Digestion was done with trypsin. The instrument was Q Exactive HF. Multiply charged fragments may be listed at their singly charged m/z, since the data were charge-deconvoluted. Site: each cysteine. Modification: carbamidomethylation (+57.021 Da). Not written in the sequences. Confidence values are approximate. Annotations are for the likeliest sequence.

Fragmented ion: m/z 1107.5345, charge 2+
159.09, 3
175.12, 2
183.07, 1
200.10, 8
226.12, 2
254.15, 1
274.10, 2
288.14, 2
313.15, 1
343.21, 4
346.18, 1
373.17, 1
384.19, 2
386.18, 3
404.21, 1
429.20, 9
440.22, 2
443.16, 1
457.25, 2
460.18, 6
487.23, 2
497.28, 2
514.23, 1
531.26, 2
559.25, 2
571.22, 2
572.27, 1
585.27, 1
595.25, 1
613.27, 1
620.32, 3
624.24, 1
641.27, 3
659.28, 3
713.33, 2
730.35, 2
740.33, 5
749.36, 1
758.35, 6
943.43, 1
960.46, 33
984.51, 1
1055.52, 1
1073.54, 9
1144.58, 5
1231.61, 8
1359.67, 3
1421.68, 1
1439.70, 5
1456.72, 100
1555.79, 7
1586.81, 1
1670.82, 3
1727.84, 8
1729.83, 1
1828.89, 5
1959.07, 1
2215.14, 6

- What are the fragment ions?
  W immonium: 159.09
y1: 175.12
b2-17: 183.07
b2: 200.10
internal-PQ: 226.12
internal-TGD: 274.10
internal-WT: 288.14
internal-PQS: 313.15
y3: 343.21
internal-TGDV: 373.17
internal-PQSA: 384.19
b3: 386.18
y4-17: 440.22
y4: 457.25
internal-WTGD: 460.18
b4: 487.23
internal-PQSAL: 497.28
y5: 620.32
b6-18: 641.27
b6: 659.28
a7: 730.35
b7-18: 740.33
y6: 749.36
b7: 758.35
y8-17: 943.43
y8: 960.46
y9-18: 1055.52
y9: 1073.54
y10: 1144.58
y11: 1231.61
y12: 1359.67
y13-17: 1439.70
y13: 1456.72
y14: 1555.79
y15: 1670.82
y16: 1727.84
y17: 1828.89

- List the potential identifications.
  AQWTGDVPQSALPNEYNPAR
Match confidence: 0.99
Competing matches: none close

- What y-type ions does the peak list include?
  y1, y3, y4, y5, y6, y8, y9, y10, y11, y12, y13, y14, y15, y16 and y17.

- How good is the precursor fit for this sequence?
  Computed m/z 1107.5323, giving +1.9 ppm error.